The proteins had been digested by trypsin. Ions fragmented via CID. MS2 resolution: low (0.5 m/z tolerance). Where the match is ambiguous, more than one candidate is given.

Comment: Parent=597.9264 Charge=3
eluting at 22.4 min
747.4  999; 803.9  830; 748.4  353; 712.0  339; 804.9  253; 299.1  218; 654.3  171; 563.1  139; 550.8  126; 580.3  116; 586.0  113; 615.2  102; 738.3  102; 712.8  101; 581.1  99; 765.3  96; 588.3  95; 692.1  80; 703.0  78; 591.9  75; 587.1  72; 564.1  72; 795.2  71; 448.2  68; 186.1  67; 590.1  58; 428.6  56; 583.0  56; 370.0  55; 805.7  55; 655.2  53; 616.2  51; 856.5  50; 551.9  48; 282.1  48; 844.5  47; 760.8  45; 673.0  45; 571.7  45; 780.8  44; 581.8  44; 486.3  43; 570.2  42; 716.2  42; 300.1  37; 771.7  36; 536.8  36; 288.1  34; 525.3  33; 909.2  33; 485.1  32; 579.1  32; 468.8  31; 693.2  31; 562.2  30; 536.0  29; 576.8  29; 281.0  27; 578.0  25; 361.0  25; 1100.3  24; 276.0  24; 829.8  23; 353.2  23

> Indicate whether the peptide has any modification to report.
No, none to report.

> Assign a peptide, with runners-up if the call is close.
* NALADGADKDEEDSEGR (confidence 0.99)

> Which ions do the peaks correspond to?
448.2 is y4 | 563.1 is y5 | 654.3 is y12^2+ | 712.0 is y13^2+ | 747.4 is y14^2+ | 803.9 is y15^2+ | 186.1 is b2 | 299.1 is b3 | 485.1 is b5 | 856.5 is b9 | 486.3 is b10^2+ | 550.8 is b11^2+ | 615.2 is b12^2+ | 716.2 is b14^2+ | 780.8 is b15^2+ | 738.3 is y14-H2O^2+

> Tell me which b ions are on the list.
b2, b3, b5, b9, b10, b11, b12, b14 and b15.

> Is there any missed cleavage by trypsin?
1 altogether: after K9.

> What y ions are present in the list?
y4, y5, y12, y13, y14 and y15.